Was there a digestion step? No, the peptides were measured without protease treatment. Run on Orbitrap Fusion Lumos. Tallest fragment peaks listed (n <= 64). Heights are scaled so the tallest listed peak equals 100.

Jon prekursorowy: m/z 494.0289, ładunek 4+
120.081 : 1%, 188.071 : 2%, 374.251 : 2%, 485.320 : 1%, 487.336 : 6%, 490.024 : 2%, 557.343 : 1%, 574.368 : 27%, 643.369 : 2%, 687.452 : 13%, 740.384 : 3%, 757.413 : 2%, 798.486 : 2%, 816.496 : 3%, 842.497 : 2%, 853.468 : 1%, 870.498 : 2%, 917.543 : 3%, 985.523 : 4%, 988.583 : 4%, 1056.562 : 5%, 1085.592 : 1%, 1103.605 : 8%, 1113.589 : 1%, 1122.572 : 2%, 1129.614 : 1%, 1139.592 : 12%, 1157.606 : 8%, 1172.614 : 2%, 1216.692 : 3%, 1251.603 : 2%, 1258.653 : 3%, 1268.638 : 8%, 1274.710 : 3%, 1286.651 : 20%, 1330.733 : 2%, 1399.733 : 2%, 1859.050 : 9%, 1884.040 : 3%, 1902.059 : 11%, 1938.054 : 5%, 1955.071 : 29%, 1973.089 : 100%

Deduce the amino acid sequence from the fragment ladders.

With m/z 494.0289 and charge 4+, the precursor has a neutral mass of 1972.086 Da.

y series, read from the C-terminus, beginning at water plus a proton (19.018):
y 374.251: +355.233 = an unassigned stretch
y 487.336: +113.085 = L/I
y 574.368: +87.032 = S
y 687.452: +113.084 = L/I
y 816.496: +129.044 = E
y 917.543: +101.047 = T
y 988.583: +71.040 = A
y 1103.605: +115.022 = D
y 1216.692: +113.087 = L/I
y 1330.733: +114.041 = N
y 1859.050: +528.317 = an unassigned stretch
Final y -> MH+: 114.04 = N

From a start of one proton (1.007), the b ions read from the N-terminal end:
b 643.369: +642.362 = an unassigned stretch
b 757.413: +114.044 = N
b 870.498: +113.085 = L/I
b 985.523: +115.025 = D
b 1056.562: +71.039 = A
b 1157.606: +101.044 = T
b 1286.651: +129.045 = E
b 1399.733: +113.082 = L/I
b 1884.040: +484.307 = an unassigned stretch
Subtract the last b ion from the whole peptide (MH+, less water): 71.04 = A

Joining the ladders at b 1884.040 and y 374.251: 284.19 = possibly K + R (order not shown)

So far the sequence reads N<528.317>NLDATELSL<284.19>A, with masses in place of the unread parts. L stands for leucine or isoleucine, which have the same mass.

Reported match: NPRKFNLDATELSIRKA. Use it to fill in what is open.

528.317 = PRKF (calculated 528.317)
284.19 = RK (calculated 284.196)
Its calculated mass is 1972.085 Da, and the precursor gives 1972.086.

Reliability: 99%
Peaks accounted for:
  374.251 y3
  487.336 y4
  574.368 y5
  687.452 y6
  816.496 y7
  917.543 y8
  988.583 y9
  1103.605 y10
  1216.692 y11
  1330.733 y12
  1859.050 y16
  643.369 b5
  757.413 b6
  870.498 b7
  985.523 b8
  1056.562 b9
  1157.606 b10
  1286.651 b11
  1399.733 b12
  1884.040 b16
  557.343 y5-NH3
  798.486 y7-H2O
  1085.592 y10-H2O
  740.384 b6-NH3
  853.468 b7-NH3
  1139.592 b10-H2O
  1268.638 b11-H2O
  842.497 a7
  1129.614 a10
  1258.653 a11
  1973.089 p
  485.320 SIRK internal
  120.081 imm(F)